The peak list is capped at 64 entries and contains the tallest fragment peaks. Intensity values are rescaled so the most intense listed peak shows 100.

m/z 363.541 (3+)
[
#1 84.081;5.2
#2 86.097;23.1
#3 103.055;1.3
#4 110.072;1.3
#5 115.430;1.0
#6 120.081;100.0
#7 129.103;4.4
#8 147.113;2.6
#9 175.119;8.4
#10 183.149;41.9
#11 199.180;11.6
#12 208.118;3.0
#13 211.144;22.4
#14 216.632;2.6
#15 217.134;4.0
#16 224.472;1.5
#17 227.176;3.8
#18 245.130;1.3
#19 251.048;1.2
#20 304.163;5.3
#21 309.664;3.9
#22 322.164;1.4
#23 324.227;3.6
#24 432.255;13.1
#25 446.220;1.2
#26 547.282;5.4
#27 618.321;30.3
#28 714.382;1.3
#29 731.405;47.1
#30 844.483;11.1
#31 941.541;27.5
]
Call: FPIIADKER
ID confidence: very high
Mods: none
Chemical formula: C50H81N13O14
Calculated mass: 1087.6026 Da
Share of listed intensity explained: 96%
Cleavages seen: 8 of 8
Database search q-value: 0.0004
Precursor neutral mass: 1087.601 Da
Peak identities: 175.119 [y1]; 304.163 [y2]; 432.255 [y3]; 216.632 [y3 2+]; 547.282 [y4]; 618.321 [y5]; 309.664 [y5 2+]; 731.405 [y6]; 844.483 [y7]; 941.541 [y8]; 245.130 [b2]; 208.118 [y3-NH3 2+]; 714.382 [y6-NH3]; 217.134 [a2]; 183.149 [PI-CO internal]; 199.180 [II-CO internal]; 211.144 [PI internal]; 227.176 [II internal]; 324.227 [PII internal]; 84.081 [Imm-K-NH3]; 86.097 [Imm-L/I]; 120.081 [Imm-F]

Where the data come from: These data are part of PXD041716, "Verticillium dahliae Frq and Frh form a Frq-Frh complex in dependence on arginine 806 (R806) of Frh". The material is from Verticillium dahliae JR2. Recorded for this sample: strain: JR2; material: mycelium; medium: simulated xylem medium; time: 2 days; extract: GFP pull-down eluate. Digested with trypsin. Spectra were acquired on Q Exactive HF. Where isotope peaks gave a fragment's charge, it was converted to its singly charged m/z.